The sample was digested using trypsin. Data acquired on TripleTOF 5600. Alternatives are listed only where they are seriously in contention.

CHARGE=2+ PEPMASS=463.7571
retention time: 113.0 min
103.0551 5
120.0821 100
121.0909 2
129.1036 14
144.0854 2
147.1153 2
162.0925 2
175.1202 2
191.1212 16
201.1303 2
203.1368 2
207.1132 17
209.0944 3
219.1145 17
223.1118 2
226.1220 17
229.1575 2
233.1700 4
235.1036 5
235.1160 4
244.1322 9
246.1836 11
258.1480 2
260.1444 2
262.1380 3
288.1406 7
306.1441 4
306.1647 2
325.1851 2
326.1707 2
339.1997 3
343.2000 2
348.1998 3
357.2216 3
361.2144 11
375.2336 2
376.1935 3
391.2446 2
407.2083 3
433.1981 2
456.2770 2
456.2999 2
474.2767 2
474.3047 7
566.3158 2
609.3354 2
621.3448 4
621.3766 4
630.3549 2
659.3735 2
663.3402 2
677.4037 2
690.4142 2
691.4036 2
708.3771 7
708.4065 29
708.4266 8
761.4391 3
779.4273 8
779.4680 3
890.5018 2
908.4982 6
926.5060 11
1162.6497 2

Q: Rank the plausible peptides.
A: FGTFVAALT
Est. probability: 99%
Next best: none found

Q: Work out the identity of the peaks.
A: 120.0821 (imm(F)) | 926.5060 (precursor) | 779.4273 (y8) | 474.3047 (y5) | 288.1406 (b3-18) | 306.1441 (b3) | 621.3448 (y6) | 357.2216 (y4-18) | 761.4391 (y8-18) | 375.2336 (y4) | 456.2770 (y5-18)